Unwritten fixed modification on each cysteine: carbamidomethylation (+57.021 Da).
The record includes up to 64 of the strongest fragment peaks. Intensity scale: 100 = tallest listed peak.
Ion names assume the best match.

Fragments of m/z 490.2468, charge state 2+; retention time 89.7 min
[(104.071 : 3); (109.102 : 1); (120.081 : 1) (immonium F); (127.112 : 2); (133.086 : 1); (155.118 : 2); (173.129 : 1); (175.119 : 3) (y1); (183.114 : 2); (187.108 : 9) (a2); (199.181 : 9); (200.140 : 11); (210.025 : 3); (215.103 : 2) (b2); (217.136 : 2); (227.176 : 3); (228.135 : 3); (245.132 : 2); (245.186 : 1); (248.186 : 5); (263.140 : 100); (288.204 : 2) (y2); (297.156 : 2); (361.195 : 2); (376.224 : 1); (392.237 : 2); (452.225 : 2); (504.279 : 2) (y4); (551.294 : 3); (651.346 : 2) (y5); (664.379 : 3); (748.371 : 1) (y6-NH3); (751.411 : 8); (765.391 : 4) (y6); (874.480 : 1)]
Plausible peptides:
  DVNFSELR [high, 90%]
PTMs: none
Calculated monoisotopic mass: 978.4771 Da
Mass error: +2.0 ppm
Matched intensity: 12%
Backbone bonds with an ion: 5 of 7
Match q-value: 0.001
Source protein: RAF-like serine/threonine-protein kinase PRAF (PRAF, A0A2R6XIK6)
Location: 201-208
Neutral mass: 978.479 Da
Residues whose order the peaks leave open: D1-V2, S5-E6
Probably mixed in: NLSIVYNR, charge 2, m/z 489.77; its peaks: b2 228.135, y3 452.225, y4 551.294, y5 664.379, y6 751.411

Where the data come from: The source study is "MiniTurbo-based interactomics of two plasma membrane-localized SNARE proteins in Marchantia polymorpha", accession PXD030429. Sampled organism(s): Marchantia polymorpha. Proteolytic enzyme: trypsin. The peptide ions were fragmented by HCD; the mass spectrometer was Q Exactive.